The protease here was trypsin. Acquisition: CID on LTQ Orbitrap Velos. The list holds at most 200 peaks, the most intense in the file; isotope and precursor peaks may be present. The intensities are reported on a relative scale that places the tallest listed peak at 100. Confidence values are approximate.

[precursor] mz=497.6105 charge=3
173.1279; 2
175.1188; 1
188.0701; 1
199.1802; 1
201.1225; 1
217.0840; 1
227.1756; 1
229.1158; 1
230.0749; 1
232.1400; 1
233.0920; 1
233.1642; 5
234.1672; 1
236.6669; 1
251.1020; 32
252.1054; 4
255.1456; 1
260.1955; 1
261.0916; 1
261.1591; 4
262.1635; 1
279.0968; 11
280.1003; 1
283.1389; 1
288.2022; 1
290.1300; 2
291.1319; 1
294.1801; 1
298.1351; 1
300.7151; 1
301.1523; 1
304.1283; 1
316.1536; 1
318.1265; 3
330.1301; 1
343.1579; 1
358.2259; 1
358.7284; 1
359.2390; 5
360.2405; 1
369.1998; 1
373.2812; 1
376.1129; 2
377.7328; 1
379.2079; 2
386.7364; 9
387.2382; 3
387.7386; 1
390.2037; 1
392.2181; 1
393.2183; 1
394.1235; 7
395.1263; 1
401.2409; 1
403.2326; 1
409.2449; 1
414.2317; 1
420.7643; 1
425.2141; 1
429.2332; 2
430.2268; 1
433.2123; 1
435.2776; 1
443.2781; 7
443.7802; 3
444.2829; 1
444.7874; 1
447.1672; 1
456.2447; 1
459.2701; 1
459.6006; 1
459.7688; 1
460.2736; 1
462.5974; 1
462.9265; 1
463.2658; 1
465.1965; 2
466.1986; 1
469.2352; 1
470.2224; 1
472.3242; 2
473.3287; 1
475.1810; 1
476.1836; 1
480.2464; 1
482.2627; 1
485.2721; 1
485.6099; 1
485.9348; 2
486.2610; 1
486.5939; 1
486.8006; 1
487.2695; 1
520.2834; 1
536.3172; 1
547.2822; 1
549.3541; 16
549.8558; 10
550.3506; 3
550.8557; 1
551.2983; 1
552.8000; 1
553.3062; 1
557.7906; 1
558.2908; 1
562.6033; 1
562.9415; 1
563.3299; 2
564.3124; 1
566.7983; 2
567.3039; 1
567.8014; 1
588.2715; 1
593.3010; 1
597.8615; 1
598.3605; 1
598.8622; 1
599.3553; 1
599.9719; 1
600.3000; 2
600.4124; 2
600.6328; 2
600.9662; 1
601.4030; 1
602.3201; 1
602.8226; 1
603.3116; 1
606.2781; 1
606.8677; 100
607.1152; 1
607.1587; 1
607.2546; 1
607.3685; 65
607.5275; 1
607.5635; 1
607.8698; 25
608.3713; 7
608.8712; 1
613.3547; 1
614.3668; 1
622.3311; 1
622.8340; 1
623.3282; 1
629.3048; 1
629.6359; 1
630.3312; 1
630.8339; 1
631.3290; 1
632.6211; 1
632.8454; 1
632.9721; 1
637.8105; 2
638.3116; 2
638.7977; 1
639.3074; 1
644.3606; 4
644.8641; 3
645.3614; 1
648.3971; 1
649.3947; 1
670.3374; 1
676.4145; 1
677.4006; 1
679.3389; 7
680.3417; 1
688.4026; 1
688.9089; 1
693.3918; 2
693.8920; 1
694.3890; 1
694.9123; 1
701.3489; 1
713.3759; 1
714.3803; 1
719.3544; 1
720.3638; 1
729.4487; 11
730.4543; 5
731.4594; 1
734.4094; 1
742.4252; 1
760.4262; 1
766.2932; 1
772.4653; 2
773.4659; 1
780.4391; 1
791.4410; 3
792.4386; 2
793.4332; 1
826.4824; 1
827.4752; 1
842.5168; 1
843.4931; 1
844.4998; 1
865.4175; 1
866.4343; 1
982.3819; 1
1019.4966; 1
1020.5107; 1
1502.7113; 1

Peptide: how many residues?
13 amino acid residues.

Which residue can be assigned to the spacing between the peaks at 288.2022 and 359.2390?
Delta = 71.0368; match: alanine (A) (residue mass 71.0371).

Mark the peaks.
y1 (175.1188), y2 (288.2022), y3 (359.2390), y4 (472.3242), y4++ (236.6669), y5 (600.4124), y5++ (300.7151), y6++ (358.2259), y7 (772.4653), y7++ (386.7364), y8++ (443.2781), y10++ (549.3541), y11++ (606.8677), y12++ (688.4026), y12+++ (459.2701), b2 (279.0968), b3 (394.1235), b5 (606.2781), b6 (719.3544), b9 (1019.4966), b10++ (566.7983), b11++ (602.3201), y7-H2O++ (377.7328), y11-H2O++ (597.8615), b3-H2O (376.1129), b4-H2O (475.1810), b6-H2O (701.3489), b10-H2O++ (557.7906), a2 (251.1020), LI-CO internal (199.1802), LI internal (227.1756), GDK internal (301.1523), IGDK internal (414.2317), a2 iso1 (252.1054), b2 iso1 (280.1003), y6++ iso1 (358.7284), y3 iso1 (360.2405), y7++ iso1 (387.2382), y7++ iso2 (387.7386), b3 iso1 (395.1263), y8++ iso1 (443.7802), y8++ iso2 (444.2829), y8++ iso3 (444.7874), y12+++ iso1 (459.6006), y4 iso1 (473.3287), b4-H2O iso1 (476.1836), y10++ iso1 (549.8558), b10++ iso1 (567.3039), b10++ iso2 (567.8014), y11-H2O++ iso1 (598.3605), y11-H2O++ iso2 (598.8622), b11++ iso1 (602.8226), y12++ iso1 (688.9089), b6 iso1 (720.3638), y7 iso1 (773.4659)

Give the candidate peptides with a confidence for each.
DYDVLIGDKLALR (0.99)